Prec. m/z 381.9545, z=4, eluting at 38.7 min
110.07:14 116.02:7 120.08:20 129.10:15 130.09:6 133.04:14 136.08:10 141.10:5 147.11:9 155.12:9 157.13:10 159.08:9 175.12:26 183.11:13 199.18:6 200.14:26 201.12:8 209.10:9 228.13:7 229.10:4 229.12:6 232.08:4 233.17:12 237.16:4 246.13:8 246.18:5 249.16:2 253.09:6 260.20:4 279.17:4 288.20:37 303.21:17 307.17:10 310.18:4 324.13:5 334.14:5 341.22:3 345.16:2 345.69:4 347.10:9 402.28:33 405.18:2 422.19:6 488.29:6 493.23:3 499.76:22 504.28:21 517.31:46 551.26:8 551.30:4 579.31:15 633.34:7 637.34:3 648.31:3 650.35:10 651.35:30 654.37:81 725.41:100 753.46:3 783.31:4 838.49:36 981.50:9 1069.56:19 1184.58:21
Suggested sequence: NLLDAC(+57.02)IAHDVKR
Confidence: 99%
Molecular formula: C64H109N21O20S | Theoretical neutral mass: 1523.7878 Da | Explained intensity: 60% | Backbone bonds with an ion: 11 of 12 | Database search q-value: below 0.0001 | Protein: Polysaccharide biosynthesis protein (FUT82_03130, A0A0B7GR84) | Precursor neutral mass: 1523.789 Da | Order not fixed by the main ion series: N1-L2
Matched peaks: imm. H at 110.07 | imm. C(cam) at 133.04 | y_1 at 175.12 | a_2 at 200.14 | int. LD-CO at 201.12 | int. AH at 209.10 | b_2 at 228.13 | int. LD at 229.12 | int. AC(+57.02) at 232.08 | int. HD at 253.09 | y_2 at 303.21 | int. AHD at 324.13 | b_3 at 341.22 | int. AC(+57.02)I at 345.16 | int. DAC(+57.02) at 347.10 | y_3 at 402.28 | y_8++ at 499.76 | y_4 at 517.31 | y_5-NH3 at 637.34 | y_5 at 654.37 | y_6 at 725.41 | y_7 at 838.49 | y_8-NH3 at 981.50 | y_9 at 1069.56 | y_10 at 1184.58

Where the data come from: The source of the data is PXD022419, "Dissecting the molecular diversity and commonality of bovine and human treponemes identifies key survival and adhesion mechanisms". Conditions of this sample: organism: Treponema phagedenis; material: cell pellet. Cleaved with trypsin. Spectra from Q Exactive.